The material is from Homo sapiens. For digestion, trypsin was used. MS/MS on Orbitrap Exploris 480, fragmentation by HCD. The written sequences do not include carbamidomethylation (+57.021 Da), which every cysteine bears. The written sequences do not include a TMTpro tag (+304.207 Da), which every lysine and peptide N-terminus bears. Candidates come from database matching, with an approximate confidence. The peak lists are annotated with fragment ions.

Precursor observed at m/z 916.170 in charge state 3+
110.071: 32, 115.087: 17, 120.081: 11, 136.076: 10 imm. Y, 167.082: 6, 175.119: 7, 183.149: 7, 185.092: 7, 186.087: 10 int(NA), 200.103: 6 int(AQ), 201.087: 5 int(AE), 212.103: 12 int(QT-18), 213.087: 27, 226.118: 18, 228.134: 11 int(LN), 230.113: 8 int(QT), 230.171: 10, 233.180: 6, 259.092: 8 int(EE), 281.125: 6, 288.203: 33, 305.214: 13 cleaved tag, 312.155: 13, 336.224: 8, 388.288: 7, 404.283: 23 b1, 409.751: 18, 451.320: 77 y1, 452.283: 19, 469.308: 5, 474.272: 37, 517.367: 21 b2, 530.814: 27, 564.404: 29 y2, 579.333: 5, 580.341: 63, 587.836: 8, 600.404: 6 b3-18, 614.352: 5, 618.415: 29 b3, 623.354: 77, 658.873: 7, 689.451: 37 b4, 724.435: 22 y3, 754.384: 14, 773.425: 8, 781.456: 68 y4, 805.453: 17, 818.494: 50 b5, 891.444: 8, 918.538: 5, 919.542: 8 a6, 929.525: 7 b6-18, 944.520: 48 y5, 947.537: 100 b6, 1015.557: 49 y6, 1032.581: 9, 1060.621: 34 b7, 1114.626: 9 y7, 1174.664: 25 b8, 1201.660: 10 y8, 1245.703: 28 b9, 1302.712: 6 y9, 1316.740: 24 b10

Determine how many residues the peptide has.
Residues: 20.

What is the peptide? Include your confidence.
VLTAEELNAAQTSVAYGCIK (99%)